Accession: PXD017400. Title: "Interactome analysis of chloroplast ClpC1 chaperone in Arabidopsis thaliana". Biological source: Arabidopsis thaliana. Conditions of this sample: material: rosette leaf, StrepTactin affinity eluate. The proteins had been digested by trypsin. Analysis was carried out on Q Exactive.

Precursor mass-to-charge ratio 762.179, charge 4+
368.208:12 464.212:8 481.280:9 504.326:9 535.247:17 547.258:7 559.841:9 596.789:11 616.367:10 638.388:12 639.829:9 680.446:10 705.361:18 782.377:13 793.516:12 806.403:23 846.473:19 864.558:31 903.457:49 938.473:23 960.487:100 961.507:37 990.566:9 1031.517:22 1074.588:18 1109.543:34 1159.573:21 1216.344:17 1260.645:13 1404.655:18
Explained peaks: 464.21 is y4; 535.25 is y5 +A; 705.36 is y7 +GL; 806.40 is y8 +T; 903.46 is y9 +P; 960.49 is y10 +G; 1031.52 is y11 +A; 1159.57 is y13 +GA; 680.45 is b6; 793.52 is b7 +I; 864.56 is b8 +A; 616.37 is b12++; 481.28 is PGVNI internal
Peptide call: ILKPDLIAPGVNILAAWTGAAGPTGLASDSR (prob. 0.90)
Modifications: none; Monoisotopic mass: 3044.6659 Da; Intensity explained: 55%; Precursor neutral mass: 3044.687 Da; Specificity: one end was not made by the enzyme; Order not fixed by the main ion series: I1-L6, P9-N12, I13-T18, G19-A20, G25-L26, S28-R31